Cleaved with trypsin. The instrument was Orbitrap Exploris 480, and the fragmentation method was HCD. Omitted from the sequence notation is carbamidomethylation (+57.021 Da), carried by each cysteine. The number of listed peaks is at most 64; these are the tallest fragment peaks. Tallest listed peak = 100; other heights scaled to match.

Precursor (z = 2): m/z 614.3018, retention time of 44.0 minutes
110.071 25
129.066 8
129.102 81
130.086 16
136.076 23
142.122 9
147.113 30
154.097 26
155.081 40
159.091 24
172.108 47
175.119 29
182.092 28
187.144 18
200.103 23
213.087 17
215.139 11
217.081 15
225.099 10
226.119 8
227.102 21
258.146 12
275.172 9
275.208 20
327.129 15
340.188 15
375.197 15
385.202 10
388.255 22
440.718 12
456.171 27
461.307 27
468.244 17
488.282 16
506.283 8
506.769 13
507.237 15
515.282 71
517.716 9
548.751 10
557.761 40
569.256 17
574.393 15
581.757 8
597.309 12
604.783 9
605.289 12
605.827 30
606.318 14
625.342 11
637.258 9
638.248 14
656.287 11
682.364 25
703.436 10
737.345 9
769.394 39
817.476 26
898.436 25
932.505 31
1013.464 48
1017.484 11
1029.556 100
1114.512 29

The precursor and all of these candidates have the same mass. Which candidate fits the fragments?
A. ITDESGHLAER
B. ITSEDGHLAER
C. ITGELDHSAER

ITDESGHLAER (A). Matched b and y ion counts: 13 for A, 10 for B and 7 for C.

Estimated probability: 99%
Identified fragments: y9 1013.464, y10++ 557.761, y7 769.394, y1 175.119, y10 1114.512, y8 898.436, imm H 110.071, y6 682.364, a2 187.144, y4 488.282, y9++ 507.237, y3 375.197, y8-H2O++ 440.718, y5 625.342, b2 215.139, y10-H2O++ 548.751, y7++ 385.202
Apparently also in the isolation window: QAPDNEISVKK, charge 2, m/z 614.83; its peaks: y1 147.113, b2 200.103, y2 275.208, y4 461.307, y5 574.393, y6 703.436, y7 817.476, y8 932.505, y9 1029.556